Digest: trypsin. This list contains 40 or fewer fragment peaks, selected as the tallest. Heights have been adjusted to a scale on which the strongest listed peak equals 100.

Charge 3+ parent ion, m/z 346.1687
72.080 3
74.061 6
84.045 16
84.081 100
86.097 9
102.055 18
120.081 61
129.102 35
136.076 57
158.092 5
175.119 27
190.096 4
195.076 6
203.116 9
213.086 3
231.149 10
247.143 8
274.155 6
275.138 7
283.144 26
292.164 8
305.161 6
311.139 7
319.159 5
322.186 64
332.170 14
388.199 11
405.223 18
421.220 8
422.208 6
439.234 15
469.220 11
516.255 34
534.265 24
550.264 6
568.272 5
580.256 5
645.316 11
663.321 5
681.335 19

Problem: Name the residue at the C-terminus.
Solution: Arginine, i.e. R.

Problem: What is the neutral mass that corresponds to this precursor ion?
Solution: 1035.484 Da, from (m/z − 1.00728) × 3.

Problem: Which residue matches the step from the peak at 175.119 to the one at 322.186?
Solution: Spacing 147.067 -> phenylalanine (F), residue mass 147.068.

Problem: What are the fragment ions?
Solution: 84.045: imm E-H2O, 84.081: imm K-NH3, 102.055: imm E, 120.081: imm F, 136.076: imm Y, 158.092: y1-NH3, 175.119: y1, 274.155: b2-H2O, 275.138: b2-NH3, 283.144: int(YF-CO), 292.164: b2, 305.161: y2-NH3, 311.139: int(YF), 322.186: y2, 405.223: y3-CH4SO, 421.220: b3-H2O, 422.208: b3-NH3, 439.234: b3, 469.220: y3, 534.265: y4-CH4SO, 550.264: b4-H2O, 568.272: b4, 580.256: y4-H2O, 681.335: y5-CH4SO

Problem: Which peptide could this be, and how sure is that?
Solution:
1. KYFEM[Oxidation]FR [very strong, 99%]

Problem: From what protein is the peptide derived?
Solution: G domain-containing protein (SMACR_05289, A0A8S8ZJY5), residues 67 to 73.

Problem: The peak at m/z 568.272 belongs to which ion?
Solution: Ion: b4. m/z: 568.272. Corresponds to the first 4 residues (KYFE), charge 1+.

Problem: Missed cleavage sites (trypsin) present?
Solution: The chain stayed uncut after K1, which makes 1.

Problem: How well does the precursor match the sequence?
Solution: With a calculated m/z of 346.1689, the error comes to -0.5 ppm.